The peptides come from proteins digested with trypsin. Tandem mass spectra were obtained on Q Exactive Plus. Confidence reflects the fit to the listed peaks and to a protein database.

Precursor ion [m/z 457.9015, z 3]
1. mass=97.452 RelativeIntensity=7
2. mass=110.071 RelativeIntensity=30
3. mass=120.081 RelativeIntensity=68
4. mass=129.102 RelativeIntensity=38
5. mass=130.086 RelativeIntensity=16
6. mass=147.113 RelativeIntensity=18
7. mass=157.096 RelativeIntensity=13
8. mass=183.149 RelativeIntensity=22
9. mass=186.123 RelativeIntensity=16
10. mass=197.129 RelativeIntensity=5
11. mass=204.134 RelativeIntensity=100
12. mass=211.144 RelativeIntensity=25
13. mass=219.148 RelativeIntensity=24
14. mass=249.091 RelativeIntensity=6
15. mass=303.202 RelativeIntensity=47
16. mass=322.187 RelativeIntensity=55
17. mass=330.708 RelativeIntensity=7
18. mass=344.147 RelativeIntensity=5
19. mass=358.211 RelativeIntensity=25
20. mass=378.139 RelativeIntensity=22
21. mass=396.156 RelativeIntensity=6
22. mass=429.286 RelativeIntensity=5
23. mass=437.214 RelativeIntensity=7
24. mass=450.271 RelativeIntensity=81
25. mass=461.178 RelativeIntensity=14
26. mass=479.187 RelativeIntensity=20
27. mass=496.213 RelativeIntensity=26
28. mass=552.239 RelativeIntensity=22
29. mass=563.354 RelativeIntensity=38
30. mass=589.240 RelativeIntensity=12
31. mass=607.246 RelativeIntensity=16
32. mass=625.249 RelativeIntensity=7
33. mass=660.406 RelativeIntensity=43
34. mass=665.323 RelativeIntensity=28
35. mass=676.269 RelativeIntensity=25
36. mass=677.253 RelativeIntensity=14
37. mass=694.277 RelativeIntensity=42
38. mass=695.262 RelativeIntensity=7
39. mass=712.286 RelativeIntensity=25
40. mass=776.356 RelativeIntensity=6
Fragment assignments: 147.113 -> y1 +K | 204.134 -> y2 +G | 303.202 -> y3 +V | 450.271 -> y4 +F | 563.354 -> y5 +I | 660.406 -> y6 +P | 330.708 -> y6++ | 712.286 -> b6 | 129.102 -> y1-H2O | 130.086 -> y1-NH3 | 186.123 -> y2-H2O | 378.139 -> b3-H2O | 479.187 -> b4-H2O | 607.246 -> b5-H2O | 694.277 -> b6-H2O | 695.262 -> b6-NH3 | 157.096 -> internal VG | 183.149 -> internal PI-CO | 211.144 -> internal PI | 358.211 -> internal PIF | 496.213 -> internal EHTQ | 110.071 -> immonium H | 120.081 -> immonium F
Plausible peptides: {"EEHTQSPIFVGK": "50%", "EEHTQSPLFVGK": "50%"}
Mass alone cannot separate the I and L versions.
Neutral mass: 1370.683 Da